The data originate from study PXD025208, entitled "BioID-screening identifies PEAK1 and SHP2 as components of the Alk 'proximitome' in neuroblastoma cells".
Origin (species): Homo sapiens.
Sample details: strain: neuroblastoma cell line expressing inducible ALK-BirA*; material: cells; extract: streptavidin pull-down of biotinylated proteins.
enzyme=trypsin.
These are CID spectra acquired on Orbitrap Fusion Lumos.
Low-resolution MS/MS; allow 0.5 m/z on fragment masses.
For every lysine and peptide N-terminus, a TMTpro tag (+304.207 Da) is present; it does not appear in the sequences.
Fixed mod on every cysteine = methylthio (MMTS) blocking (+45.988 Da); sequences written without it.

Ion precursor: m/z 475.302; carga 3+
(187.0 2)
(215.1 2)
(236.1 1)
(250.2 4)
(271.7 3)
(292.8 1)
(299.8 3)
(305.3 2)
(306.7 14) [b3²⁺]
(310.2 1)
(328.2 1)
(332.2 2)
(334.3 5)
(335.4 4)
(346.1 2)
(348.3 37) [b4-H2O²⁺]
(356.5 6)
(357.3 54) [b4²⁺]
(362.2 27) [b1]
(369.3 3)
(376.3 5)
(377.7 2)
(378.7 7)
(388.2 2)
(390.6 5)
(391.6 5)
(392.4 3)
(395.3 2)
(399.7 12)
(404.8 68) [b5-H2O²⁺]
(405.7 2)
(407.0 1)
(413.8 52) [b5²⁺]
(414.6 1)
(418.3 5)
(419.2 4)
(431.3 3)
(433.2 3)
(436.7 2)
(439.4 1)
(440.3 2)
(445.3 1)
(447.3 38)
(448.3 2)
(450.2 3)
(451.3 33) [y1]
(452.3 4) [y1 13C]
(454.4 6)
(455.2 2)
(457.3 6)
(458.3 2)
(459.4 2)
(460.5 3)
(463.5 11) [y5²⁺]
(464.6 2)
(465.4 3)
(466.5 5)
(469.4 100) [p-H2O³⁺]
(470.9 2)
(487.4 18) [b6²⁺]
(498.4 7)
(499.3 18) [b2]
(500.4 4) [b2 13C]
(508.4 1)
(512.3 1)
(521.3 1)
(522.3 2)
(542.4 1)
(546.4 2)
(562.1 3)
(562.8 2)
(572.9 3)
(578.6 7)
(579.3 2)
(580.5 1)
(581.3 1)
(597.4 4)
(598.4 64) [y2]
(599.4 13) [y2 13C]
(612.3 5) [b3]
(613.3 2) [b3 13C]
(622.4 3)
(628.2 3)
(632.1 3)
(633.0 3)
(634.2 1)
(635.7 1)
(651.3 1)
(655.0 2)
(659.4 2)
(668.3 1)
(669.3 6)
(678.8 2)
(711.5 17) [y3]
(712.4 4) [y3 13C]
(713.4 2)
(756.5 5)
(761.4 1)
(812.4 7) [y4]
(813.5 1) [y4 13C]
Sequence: GHLTLFK (prob. 0.99)
Calculated mass: 1422.8844 Da
Protein: Protocadherin-18 (PCDH18, Q9HCL0)
Organism: Homo sapiens
Observed mass: 1422.884 Da
Order not fixed by the main ion series: none